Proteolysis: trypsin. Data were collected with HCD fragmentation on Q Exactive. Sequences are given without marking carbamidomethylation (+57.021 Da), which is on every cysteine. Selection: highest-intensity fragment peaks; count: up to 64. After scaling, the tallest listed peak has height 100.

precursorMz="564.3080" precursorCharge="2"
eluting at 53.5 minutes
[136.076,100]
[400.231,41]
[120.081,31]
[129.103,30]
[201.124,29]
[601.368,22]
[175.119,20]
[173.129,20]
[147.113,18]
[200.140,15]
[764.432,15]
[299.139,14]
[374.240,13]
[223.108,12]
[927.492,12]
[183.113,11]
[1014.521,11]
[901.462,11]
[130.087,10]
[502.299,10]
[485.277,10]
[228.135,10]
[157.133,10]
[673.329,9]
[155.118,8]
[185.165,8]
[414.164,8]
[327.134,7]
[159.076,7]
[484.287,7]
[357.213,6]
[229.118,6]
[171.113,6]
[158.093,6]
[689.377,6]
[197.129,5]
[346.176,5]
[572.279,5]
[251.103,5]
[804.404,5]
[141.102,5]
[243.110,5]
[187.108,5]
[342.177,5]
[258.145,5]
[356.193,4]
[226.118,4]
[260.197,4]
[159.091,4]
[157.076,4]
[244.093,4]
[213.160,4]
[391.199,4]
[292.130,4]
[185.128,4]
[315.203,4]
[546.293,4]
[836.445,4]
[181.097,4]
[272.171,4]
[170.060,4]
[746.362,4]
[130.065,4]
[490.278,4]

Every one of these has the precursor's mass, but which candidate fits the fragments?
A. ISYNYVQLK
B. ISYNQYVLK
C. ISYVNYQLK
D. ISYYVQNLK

Candidate D. In terms of matched b and y ions, the counts are 6 for A, 6 for B, 6 for C and 9 for D.

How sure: confident, 99%
Explained peaks:
136.076	immonium Y
129.103	y1-H2O
201.124	b2
601.368	y5
173.129	a2
147.113	y1
200.140	int VQ-CO
764.432	y6
299.139	int YY-CO
374.240	y3
223.108	int SY-CO
927.492	y7
183.113	b2-H2O
1014.521	y8
130.087	y1-NH3
502.299	y4
485.277	y4-NH3
228.135	int VQ
414.164	int SYY
327.134	int YY
484.287	y4-H2O
357.213	y3-NH3
346.176	b3-H2O
251.103	int SY
243.110	int QN
342.177	int VQN
356.193	int QNL
260.197	y2
391.199	int YVQ